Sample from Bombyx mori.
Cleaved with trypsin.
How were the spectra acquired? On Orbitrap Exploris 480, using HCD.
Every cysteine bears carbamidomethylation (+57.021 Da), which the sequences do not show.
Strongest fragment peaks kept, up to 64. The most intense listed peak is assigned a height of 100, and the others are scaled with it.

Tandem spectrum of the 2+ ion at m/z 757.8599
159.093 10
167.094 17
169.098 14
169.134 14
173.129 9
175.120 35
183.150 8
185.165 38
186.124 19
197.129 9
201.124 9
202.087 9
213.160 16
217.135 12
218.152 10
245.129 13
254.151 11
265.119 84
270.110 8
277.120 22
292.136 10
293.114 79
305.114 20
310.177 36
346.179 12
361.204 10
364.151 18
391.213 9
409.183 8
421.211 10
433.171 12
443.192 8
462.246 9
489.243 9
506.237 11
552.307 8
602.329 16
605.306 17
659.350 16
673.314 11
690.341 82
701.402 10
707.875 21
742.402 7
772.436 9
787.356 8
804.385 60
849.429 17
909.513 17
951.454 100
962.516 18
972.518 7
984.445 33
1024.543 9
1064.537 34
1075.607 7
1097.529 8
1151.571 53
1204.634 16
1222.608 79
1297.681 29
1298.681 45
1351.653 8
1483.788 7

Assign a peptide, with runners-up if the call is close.
YEASLFNPMTWR
Estimated confidence: 0.99

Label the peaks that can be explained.
175.120 y1 +R, 361.204 y2 +W, 462.246 y3 +T, 690.341 y5 +PM, 804.385 y6 +N, 951.454 y7 +F, 1064.537 y8 +L, 1151.571 y9 +S, 1222.608 y10 +A, 1351.653 y11 +E, 293.114 b2 +YE, 364.151 b3 +A, 673.314 y5-NH3, 787.356 y6-NH3, 433.171 b4-H2O, 265.119 a2, 173.129 int(SL-CO), 201.124 int(SL), 159.093 Imm-W